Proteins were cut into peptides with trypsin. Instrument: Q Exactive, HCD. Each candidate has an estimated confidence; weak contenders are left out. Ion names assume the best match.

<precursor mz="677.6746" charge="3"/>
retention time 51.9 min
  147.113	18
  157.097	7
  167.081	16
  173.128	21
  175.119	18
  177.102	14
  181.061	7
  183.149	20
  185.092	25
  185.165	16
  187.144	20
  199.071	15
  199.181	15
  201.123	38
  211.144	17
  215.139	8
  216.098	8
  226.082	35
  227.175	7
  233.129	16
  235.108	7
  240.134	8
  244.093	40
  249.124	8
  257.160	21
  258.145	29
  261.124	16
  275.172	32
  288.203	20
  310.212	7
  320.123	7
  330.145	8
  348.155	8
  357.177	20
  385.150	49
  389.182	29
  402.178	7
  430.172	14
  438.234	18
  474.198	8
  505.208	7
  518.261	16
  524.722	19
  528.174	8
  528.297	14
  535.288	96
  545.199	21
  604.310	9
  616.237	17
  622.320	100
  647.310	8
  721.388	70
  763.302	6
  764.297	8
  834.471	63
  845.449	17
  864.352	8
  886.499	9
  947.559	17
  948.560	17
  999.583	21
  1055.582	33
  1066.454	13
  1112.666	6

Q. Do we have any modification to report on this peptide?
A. No modification to report.

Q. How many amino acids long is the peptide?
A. 18 residues long.

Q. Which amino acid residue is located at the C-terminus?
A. It is lysine (K).

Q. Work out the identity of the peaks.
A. y(1) 147.113, y(2) 275.172, y(3) 438.234, y(4) 535.288, y(5) 622.320, y(6) 721.388, y(7) 834.471, y(8) 947.559, b(2) 244.093, y(2)-H2O 257.160, y(2)-NH3 258.145, y(4)-NH3 518.261, y(5)-H2O 604.310, b(2)-H2O 226.082, b(4)-H2O 430.172, b(5)-H2O 545.199, b(6)-H2O 616.237, b(7)-H2O 763.302, b(8)-H2O 864.352, b(10)-H2O 1066.454, a(2) 216.098, int. SP-CO 157.097, int. SP-H2O 167.081, int. SP 185.092, int. TL-CO 187.144, int. LL-CO 199.181, int. TL 215.139, int. LL 227.175, int. PY-CO 233.129, int. FT 249.124, int. PY 261.124, int. GFD 320.123, int. SPY-H2O 330.145, int. SPY 348.155, int. PYQ 389.182, y(8) isotope 948.560

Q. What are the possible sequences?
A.
1) ENGFDAFTTTLLVSPYQK	firm

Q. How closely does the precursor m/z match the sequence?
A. The error is +1.1 ppm, given a calculated m/z of 677.6738.